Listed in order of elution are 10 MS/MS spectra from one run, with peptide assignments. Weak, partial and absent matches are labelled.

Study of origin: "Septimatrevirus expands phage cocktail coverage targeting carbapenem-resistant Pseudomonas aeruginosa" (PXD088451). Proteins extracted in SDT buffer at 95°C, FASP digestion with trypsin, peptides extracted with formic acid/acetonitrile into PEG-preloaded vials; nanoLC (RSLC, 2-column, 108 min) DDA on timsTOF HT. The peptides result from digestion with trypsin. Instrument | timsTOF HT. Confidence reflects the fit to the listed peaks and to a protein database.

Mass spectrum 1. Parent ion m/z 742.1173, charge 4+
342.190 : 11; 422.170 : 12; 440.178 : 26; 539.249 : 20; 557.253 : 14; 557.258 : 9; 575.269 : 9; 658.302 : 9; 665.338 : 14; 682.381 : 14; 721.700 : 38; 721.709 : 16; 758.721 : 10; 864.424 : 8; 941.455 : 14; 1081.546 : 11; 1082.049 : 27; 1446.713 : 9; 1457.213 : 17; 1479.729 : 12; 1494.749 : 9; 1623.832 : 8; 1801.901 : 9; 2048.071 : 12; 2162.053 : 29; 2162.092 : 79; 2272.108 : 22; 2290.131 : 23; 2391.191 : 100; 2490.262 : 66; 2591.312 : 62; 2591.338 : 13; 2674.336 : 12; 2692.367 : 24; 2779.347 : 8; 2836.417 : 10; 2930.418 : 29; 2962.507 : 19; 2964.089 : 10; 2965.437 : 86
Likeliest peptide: EGSTTVTQPADQQKPEAQKEEPPKPGST (prob. 90%)
Peak annotations: 2391.191 -> y(22), 2965.437 -> parent, 2162.092 -> y(20), 2490.262 -> y(23), 2591.312 -> y(24), 2692.367 -> y(25), 2290.131 -> y(21), 2272.108 -> y(21)-18, 941.455 -> y(9), 665.338 -> y(18)(3+), 2674.336 -> y(25)-18, 342.190 -> y(7)(2+), 1081.546 -> y(20)(2+), 2836.417 -> y(27), 658.302 -> b(7)-18, 1494.749 -> y(14), 557.258 -> b(6)-18, 575.269 -> b(6), 2779.347 -> y(26), 864.424 -> y(24)(3+)

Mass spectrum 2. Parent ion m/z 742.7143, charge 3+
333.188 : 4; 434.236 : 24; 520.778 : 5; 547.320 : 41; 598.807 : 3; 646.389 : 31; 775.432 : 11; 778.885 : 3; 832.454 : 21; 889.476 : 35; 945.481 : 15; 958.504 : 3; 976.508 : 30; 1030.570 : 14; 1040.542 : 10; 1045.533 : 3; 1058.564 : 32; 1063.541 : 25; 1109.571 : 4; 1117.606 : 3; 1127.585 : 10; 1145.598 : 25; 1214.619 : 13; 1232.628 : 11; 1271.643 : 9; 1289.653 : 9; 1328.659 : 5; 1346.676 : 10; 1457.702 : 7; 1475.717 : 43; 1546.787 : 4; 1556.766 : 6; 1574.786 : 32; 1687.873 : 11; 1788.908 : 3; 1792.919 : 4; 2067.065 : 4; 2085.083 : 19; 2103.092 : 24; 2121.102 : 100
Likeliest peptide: not identified

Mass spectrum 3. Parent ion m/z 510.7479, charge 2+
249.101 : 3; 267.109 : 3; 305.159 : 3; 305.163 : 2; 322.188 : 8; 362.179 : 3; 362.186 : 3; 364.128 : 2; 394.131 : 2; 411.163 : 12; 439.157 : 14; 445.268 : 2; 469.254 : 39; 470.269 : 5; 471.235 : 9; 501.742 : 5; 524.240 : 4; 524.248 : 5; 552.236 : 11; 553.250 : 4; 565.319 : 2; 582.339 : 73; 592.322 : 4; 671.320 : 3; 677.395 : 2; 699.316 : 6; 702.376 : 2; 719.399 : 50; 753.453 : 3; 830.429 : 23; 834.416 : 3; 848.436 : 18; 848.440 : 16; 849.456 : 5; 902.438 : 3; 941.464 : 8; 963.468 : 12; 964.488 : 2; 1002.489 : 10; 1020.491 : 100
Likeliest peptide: GDEHLFFR (prob. 99%)
Peak annotations: 1020.491 -> parent, 582.339 -> y(4), 719.399 -> y(5), 469.254 -> y(3), 830.429 -> y(6)-18, 848.440 -> y(6), 439.157 -> b(4), 963.468 -> y(7), 411.163 -> a(4), 552.236 -> b(5), 322.188 -> y(2), 699.316 -> b(6), 501.742 -> parent-18(2+), 524.248 -> a(5), 305.159 -> y(2)-17, 267.109 -> EH internal, 565.319 -> y(4)-17, 702.376 -> y(5)-17

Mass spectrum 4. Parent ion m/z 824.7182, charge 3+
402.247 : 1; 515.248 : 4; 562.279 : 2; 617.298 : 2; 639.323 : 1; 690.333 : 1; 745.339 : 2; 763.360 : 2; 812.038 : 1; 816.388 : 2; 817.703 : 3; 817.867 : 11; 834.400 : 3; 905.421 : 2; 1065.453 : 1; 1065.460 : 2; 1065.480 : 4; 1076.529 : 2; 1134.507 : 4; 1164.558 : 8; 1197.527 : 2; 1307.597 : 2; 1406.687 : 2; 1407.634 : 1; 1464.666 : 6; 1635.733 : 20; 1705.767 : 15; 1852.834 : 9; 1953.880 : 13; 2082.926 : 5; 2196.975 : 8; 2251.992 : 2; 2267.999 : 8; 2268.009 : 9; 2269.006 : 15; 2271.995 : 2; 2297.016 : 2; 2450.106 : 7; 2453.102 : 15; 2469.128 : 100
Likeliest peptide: EHLNEDDIVVIEC(cam)SQQC(cam)NIR as its M+1 isotope (prob. 90%)
Peak annotations: 1635.733 -> b(14)-18, 1164.558 -> b(10), 1065.480 -> b(9), 562.279 -> y(4), 1065.460 -> y(8), 905.421 -> y(7), 1307.597 -> y(10), 1406.687 -> b(12), 2297.016 -> b(19), 639.323 -> b(11)(2+), 690.333 -> y(5), 402.247 -> y(3)

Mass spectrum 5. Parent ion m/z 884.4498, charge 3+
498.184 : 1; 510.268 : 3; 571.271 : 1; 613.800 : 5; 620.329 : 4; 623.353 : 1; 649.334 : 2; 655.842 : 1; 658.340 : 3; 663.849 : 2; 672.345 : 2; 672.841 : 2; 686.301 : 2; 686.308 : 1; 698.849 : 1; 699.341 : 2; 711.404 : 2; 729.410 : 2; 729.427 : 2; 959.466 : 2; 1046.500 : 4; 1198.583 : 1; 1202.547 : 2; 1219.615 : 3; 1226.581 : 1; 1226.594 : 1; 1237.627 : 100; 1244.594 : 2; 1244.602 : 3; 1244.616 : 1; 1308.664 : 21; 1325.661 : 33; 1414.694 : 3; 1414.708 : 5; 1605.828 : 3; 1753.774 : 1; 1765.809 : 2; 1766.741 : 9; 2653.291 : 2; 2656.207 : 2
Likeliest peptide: VLSNTTLDDSPTVAPN(deam)GTMLIYATR (prob. 80%) / another sequence or form (prob. 20%)
Peak annotations: 1237.627 -> y(11), 1325.661 -> b(13)-18, 1308.664 -> y(12), 1414.708 -> b(14), 1046.500 -> b(10), 1244.602 -> b(12), 1219.615 -> y(11)-18, 1605.828 -> y(15), 510.268 -> y(4), 711.404 -> b(7)-18, 729.410 -> b(7), 959.466 -> b(9), 1226.594 -> b(12)-18, 623.353 -> y(5)

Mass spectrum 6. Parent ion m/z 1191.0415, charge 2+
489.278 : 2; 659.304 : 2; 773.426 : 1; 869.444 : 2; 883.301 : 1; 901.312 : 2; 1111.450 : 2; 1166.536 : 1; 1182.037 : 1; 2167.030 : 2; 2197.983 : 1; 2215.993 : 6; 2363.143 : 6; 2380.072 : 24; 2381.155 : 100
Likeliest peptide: no reliable match

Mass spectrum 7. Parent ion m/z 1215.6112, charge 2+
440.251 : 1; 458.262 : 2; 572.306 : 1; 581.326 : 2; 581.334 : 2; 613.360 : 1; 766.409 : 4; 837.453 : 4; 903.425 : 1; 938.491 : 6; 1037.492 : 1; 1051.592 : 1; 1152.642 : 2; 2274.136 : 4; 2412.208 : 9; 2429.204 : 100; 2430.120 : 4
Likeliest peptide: GVSLTNN(deam)SFEDLTLTAGQVSFTK (prob. 80%) / another sequence or form (prob. 20%)
Peak annotations: 938.491 -> y(9), 837.453 -> y(8), 766.409 -> y(7), 2274.136 -> y(21), 458.262 -> b(5), 581.326 -> y(5), 1152.642 -> y(11), 572.306 -> b(6), 903.425 -> b(9)-18, 440.251 -> b(5)-18, 1037.492 -> y(19)(2+), 1051.592 -> y(10)

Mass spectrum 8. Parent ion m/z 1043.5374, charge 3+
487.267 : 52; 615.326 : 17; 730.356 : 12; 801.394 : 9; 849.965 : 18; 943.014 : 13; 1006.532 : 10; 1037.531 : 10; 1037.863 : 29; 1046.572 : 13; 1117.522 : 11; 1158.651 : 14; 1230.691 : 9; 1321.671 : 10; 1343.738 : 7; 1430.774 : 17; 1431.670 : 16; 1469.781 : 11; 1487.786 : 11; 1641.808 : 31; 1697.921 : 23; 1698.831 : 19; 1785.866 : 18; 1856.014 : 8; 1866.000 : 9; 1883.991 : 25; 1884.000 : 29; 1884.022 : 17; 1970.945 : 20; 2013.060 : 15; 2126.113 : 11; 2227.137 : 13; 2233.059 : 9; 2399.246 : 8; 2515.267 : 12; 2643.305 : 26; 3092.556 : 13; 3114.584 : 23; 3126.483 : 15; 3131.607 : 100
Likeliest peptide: LDVAK(cam)NLAYIANSGPLWQNTTADQPGWK (prob. 30%) / another sequence or form (prob. 70%)
Peak annotations: 487.267 -> y(4), 1641.808 -> y(14), 1037.863 -> parent-17(3+), 1884.000 -> b(17), 1697.921 -> b(16), 1970.945 -> y(18), 1698.831 -> y(15), 1785.866 -> y(16), 615.326 -> y(5), 1430.774 -> b(13), 1431.670 -> y(12), 1158.651 -> b(10), 2227.137 -> b(20), 730.356 -> y(6), 1469.781 -> b(14)-18, 1117.522 -> y(10), 2126.113 -> b(19), 1487.786 -> b(14), 1321.671 -> b(24)(2+), 1006.532 -> b(18)(2+), 1037.531 -> parent-18(3+), 801.394 -> y(7), 1866.000 -> b(17)-18, 2399.246 -> b(22), 1856.014 -> a(17), 1343.738 -> b(12)

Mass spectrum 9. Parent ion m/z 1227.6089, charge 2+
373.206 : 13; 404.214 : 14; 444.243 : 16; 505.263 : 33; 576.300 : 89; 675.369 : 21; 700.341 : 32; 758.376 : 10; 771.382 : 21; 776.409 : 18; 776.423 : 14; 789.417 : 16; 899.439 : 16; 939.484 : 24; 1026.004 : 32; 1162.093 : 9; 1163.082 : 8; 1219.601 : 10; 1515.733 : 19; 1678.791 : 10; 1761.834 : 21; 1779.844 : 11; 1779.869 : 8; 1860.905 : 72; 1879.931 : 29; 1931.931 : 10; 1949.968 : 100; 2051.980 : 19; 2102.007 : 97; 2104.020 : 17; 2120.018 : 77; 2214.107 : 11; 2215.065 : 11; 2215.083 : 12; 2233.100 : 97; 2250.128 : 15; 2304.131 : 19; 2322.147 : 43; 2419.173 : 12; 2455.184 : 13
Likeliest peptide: AVSAWNAAQNNQFIYTVATSLAN (prob. 90%)
Peak annotations: 1949.968 -> b(18), 2233.100 -> b(21)-18, 576.300 -> y(6), 2120.018 -> b(20)-18, 1860.905 -> b(17)-18, 2322.147 -> b(22), 505.263 -> y(5), 700.341 -> b(7), 939.484 -> y(9), 675.369 -> y(7), 771.382 -> b(8), 1761.834 -> b(16)-18, 1515.733 -> b(14), 2304.131 -> b(22)-18, 776.409 -> y(8), 899.439 -> b(9), 404.214 -> y(4), 373.206 -> TVAT internal, 1779.844 -> b(16), 1931.931 -> b(18)-18, 1678.791 -> b(15)

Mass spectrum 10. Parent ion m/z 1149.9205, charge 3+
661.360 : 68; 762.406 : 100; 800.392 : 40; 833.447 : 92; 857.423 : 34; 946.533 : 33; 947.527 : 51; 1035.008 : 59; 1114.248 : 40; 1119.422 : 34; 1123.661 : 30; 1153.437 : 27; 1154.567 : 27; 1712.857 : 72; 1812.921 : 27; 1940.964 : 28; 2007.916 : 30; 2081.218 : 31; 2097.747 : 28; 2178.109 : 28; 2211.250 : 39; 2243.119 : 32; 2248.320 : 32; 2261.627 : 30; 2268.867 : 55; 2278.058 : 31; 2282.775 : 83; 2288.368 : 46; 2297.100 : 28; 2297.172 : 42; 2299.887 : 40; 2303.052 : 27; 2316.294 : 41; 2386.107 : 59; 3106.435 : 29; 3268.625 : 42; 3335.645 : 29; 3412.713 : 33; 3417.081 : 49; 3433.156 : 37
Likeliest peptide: IAPDMTDEETALVAAALVEAGM(ox)DAVIATNTTLGR as its M+1 isotope (prob. 60%) / another sequence or form (prob. 40%)
Peak annotations: 762.406 -> y(7), 833.447 -> y(8), 1712.857 -> b(17), 661.360 -> y(6), 946.533 -> y(9), 1940.964 -> b(19)